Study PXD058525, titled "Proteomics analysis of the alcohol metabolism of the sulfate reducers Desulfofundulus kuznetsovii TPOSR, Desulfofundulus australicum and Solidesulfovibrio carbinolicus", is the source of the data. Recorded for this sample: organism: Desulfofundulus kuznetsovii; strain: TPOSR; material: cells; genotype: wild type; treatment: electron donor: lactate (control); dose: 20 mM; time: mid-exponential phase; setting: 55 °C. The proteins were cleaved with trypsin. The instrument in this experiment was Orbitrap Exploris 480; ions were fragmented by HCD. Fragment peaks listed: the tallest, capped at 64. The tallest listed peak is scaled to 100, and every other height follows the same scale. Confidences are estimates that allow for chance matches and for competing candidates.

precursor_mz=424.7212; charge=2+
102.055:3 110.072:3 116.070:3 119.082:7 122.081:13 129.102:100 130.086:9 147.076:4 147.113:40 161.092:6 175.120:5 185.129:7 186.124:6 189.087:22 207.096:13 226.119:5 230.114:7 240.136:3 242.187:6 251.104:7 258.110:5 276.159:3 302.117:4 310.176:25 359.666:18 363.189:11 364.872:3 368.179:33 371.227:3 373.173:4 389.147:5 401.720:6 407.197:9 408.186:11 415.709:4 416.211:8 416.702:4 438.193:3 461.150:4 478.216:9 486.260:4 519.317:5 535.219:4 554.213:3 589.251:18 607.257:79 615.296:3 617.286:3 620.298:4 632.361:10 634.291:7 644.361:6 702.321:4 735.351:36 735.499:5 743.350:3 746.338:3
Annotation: 147.113 y(1) +K, 276.159 y(2) +E, 363.189 y(3) +S, 478.216 y(4) +D, 607.257 y(5) +E, 735.351 y(6) +K, 368.179 y(6)++, 242.187 b(2) +LK, 371.227 b(3) +E, 486.260 b(4) +D, 702.321 b(6) +SE, 129.102 y(1)-H2O, 130.086 y(1)-NH3, 589.251 y(5)-H2O, 359.666 y(6)-NH3++, 415.709 precursor-H2O++, 416.211 precursor-NH3++, 373.173 internal KED, 461.150 internal EDSE, 102.055 imm(E)
Hits:
1. LKEDSEK [0.99]
Molecular formula: C35H61N9O15; Theoretical neutral mass: 847.4287 Da; Precursor mass error: -1.0 ppm; Matched intensity: 62%; Peptide ends: one end was not made by the enzyme; Order taken from the database: none